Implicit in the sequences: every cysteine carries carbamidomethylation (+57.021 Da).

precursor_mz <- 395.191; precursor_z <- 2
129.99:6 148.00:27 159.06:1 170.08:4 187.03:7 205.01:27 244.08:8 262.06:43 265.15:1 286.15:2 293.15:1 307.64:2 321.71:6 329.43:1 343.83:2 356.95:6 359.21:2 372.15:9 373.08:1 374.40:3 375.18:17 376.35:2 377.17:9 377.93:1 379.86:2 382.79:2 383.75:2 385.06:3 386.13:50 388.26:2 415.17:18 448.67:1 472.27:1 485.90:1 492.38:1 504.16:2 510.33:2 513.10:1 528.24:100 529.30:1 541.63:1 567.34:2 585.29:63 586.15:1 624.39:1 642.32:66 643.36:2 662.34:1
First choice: REEIGGE (confidence 99%)
Modified residues: none | Formula: C31H52N10O14 | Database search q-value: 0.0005 | Taxon: Bacillus subtilis
Ions assigned: {"b4+": 528.24, "b6+": 642.32, "b5+": 585.29, "precursor-H2O++": 386.13, "y3+": 262.06, "y1+": 148.00, "y2+": 205.01, "b3+": 415.17, "y4+": 375.18, "y3-H2O+": 244.08, "y2-H2O+": 187.03, "b6++": 321.71, "y1-H2O+": 129.99, "b2+": 286.15, "y4+ 13C": 376.35, "b6+ 13C": 643.36, "b5+ 13C": 586.15, "b4+ 13C": 529.30}

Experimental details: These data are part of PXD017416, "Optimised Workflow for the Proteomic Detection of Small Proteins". Biological source: Bacillus subtilis subsp. subtilis str. 168. Recorded for this sample: strain: 168 trp+; material: cells (intracellular proteins); extract: Lys-C digest; method: LTQ Orbitrap Elite, CID. Fragmentation technique: CID. Expect fragment mass errors of up to 0.5 m/z.